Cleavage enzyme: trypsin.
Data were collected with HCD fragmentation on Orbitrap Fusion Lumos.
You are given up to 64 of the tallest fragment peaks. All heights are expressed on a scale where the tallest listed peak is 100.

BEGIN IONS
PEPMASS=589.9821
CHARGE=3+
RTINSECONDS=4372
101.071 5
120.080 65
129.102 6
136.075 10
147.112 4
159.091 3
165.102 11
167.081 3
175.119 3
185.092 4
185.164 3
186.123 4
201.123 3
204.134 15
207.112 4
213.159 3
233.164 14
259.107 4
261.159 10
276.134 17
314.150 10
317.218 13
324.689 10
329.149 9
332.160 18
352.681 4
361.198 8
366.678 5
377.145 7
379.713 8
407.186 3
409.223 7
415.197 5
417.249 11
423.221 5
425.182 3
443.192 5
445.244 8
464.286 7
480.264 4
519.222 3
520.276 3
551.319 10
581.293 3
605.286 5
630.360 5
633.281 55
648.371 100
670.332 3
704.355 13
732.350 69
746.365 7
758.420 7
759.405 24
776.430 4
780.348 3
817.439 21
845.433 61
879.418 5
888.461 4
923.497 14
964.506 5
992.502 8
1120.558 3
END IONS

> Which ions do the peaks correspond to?
Q immonium (101.071), F immonium (120.080), y1-H2O (129.102), y1 (147.112), int PS-H2O (167.081), int PS (185.092), int VL-CO (185.164), y2-H2O (186.123), y2 (204.134), int VL (213.159), int LF-CO (233.164), int LF (261.159), int FQ (276.134), int PSF-H2O (314.150), y3 (317.218), y6(2+) (324.689), int PSF (332.160), b6(2+) (366.678), y7-H2O(2+) (379.713), b3 (407.186), b7(2+) (423.221), int PSFI (445.244), y4 (464.286), y5 (551.319), a5 (605.286), y6-H2O (630.360), b5 (633.281), y6 (648.371), a6 (704.355), b6 (732.350), y7-H2O (758.420), y7-NH3 (759.405), y7 (776.430), a7 (817.439), b7 (845.433), y8 (923.497), a8 (964.506), b8 (992.502), b9 (1120.558)

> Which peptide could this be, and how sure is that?
1) FRCPEVLFQPSFIGK (prob. 99%)

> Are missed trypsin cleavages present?
Yes: after R2 (1 in all).

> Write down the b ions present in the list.
b3, b5, b6, b7, b8 and b9.